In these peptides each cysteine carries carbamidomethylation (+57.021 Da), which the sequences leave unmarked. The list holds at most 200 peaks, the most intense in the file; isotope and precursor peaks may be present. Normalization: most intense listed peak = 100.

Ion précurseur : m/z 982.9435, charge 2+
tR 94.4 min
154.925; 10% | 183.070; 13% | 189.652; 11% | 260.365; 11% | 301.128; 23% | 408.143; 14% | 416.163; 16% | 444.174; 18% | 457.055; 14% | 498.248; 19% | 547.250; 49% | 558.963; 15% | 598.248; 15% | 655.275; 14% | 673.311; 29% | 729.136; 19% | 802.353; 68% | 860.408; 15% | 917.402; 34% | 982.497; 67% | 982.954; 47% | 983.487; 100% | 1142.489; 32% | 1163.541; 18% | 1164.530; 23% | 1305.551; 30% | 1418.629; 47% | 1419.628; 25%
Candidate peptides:
1) VAMSHFEPNEYIHYDL, probability 0.90
PTMs: none
Calculated monoisotopic mass: 1963.8774 Da
Error: -2.5 ppm
Explained intensity: 45%
Bonds covered: 6 of 15
Neutral mass: 1963.872 Da
Ions assigned: 301.128: internal-HY; 547.250: y4; 673.311: b6; 802.353: b7; 917.402: b15^2+; 1142.489: b10; 1163.541: y9; 1305.551: b11; 1418.629: b12; 1419.628: b12 iso1

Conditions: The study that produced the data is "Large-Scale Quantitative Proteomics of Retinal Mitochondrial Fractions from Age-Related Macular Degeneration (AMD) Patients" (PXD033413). The sample was taken from Homo sapiens. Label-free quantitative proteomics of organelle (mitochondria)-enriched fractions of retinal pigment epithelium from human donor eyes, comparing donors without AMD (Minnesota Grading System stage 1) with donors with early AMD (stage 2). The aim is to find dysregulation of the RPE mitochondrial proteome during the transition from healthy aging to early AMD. Digestion protease: trypsin. The spectra were recorded on Orbitrap Fusion Lumos.